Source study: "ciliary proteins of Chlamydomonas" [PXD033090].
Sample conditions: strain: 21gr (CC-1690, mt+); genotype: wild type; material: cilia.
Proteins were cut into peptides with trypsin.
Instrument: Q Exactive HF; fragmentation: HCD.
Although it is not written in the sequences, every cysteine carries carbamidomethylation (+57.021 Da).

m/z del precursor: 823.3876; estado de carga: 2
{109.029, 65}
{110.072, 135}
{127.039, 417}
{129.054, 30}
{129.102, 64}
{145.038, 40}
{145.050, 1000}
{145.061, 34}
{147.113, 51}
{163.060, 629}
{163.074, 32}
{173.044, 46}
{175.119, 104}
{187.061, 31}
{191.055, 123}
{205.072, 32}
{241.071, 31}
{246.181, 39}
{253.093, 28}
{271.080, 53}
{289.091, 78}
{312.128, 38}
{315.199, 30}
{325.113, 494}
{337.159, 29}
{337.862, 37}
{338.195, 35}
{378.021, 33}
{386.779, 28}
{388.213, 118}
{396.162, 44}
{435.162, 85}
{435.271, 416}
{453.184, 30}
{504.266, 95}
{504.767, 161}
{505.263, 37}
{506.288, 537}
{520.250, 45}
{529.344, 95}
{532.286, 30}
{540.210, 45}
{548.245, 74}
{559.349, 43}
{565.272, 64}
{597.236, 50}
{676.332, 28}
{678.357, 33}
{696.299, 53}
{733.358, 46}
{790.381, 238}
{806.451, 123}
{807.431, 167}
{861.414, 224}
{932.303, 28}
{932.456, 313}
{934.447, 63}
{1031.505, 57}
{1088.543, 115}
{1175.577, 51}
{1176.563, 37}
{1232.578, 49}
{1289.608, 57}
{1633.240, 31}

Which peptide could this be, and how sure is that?
GAGGGGGGSGVAAGGSGGAGTAR, probability 99%

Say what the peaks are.
ion	m/z
y1	175.119
b7-H2O	396.162
b8-H2O	453.184
y6	532.286
b9-H2O	540.210
b10-H2O	597.236
y8	676.332
b11-H2O	696.299
y9	733.358
y10	790.381
y11	861.414
y12	932.456
y13	1031.505
y14	1088.543
y15	1175.577
y16	1232.578
y17	1289.608

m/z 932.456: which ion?
The ion y12 gives the peak at m/z 932.456; it corresponds to the last 12 residues (AAGGSGGAGTAR), charge 1+.

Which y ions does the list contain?
y1, y6, y8, y9, y10, y11, y12, y13, y14, y15, y16 and y17.